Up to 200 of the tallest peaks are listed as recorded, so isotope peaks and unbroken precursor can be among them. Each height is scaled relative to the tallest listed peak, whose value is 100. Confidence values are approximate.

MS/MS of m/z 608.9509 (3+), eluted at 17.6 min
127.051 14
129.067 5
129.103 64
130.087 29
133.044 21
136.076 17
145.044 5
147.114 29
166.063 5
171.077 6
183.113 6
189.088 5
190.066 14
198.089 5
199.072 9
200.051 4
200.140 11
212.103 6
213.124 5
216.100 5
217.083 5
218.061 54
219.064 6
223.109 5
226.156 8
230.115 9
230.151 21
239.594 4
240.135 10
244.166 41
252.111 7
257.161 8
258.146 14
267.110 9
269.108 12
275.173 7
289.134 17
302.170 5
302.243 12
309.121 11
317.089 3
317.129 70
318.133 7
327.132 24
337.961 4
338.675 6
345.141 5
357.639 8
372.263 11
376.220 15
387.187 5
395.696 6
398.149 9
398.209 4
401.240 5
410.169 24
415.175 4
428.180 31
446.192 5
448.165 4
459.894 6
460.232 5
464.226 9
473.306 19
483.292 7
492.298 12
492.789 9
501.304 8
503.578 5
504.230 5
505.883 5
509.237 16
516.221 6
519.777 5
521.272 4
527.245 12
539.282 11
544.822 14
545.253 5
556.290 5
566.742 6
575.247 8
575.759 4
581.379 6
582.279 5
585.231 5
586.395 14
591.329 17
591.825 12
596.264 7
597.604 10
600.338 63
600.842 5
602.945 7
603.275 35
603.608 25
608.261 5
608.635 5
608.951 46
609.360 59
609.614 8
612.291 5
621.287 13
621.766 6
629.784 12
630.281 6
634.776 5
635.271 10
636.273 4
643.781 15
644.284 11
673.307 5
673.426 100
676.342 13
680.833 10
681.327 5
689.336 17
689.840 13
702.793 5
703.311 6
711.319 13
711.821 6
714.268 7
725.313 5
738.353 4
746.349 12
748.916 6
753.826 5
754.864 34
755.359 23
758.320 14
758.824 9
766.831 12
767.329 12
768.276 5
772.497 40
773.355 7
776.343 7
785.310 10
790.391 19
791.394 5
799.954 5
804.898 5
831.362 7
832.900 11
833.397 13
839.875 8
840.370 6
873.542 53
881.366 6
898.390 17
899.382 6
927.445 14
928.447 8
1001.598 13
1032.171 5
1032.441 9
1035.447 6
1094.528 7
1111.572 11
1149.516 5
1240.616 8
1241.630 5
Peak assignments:
mz,ion
147.114,y1 +K
275.173,y2 +Q
376.220,y3 +T
539.282,y4 +Y
676.342,y5 +H
338.675,y5(2+)
790.391,y6 +N
395.696,y6(2+)
927.445,y7 +H
464.226,y7(2+)
1111.572,y9 +AL
556.290,y9(2+)
1240.616,y10 +E
689.336,y11(2+) +H
754.864,y12(2+) +M
503.578,y12(3+)
832.900,y14(2+) +GV
218.061,b2 +C(cam)G
317.129,b3 +V
448.165,b4 +M
585.231,b5 +H
714.268,b6 +E
357.639,b6(2+)
785.310,b7 +A
898.390,b8 +L
1035.447,b9 +H
1149.516,b10 +N
575.247,b10(2+)
643.781,b11(2+) +H
725.313,b12(2+) +Y
839.875,b14(2+) +TQ
129.103,y1-18
130.087,y1-17
257.161,y2-18
258.146,y2-17
521.272,y4-18
773.355,y6-17
387.187,y6-17(2+)
1094.528,y9-17
612.291,y10-17(2+)
680.833,y11-17(2+)
746.349,y12-17(2+)
200.051,b2-18
566.742,b10-17(2+)
634.776,b11-18(2+)
635.271,b11-17(2+)
766.831,b13-18(2+)
767.329,b13-17(2+)
831.362,b14-17(2+)
133.044,a1
190.066,a2
289.134,a3
602.945,prec-18(3+)
603.275,prec-17(3+)
608.951,prec(3+)
212.103,internal-TQ-18
230.115,internal-TQ
252.111,internal-HN
267.110,internal-HE
269.108,internal-MH
398.149,internal-MHE
415.175,internal-NHY
516.221,internal-NHYT
136.076,immonium Y
219.064,b2 isotope
318.133,b3 isotope
603.608,prec-17(3+) isotope
644.284,b11(2+) isotope
689.840,y11(2+) isotope
755.359,y12(2+) isotope
791.394,y6 isotope
833.397,y14(2+) isotope
840.370,b14(2+) isotope
928.447,y7 isotope
1241.630,y10 isotope
Rank 1: C(cam)GVMHEALHNHYTQK (prob. 99%)
PTMs: carbamidomethylation on C1
Calculated monoisotopic mass: 1823.8196 Da
Precursor error: +6.2 ppm
Explained intensity: 49%
From protein: Immunoglobulin gamma 1 heavy chain constant region (IGHC1, Q95M34)
Protein positions: 315-329
Protein's organism: Equus caballus
Cleavage: one end was not made by the enzyme
Order taken from the database: none

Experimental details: Sample from Equus caballus. Sample conditions: material: airway mucus from bronchoalveolar lavage fluid; extract: Alcian Blue precipitated mucus pellet, FASP tryptic digest. The peptides come from proteins digested with trypsin. Instrument and fragmentation method: Q Exactive HF, HCD.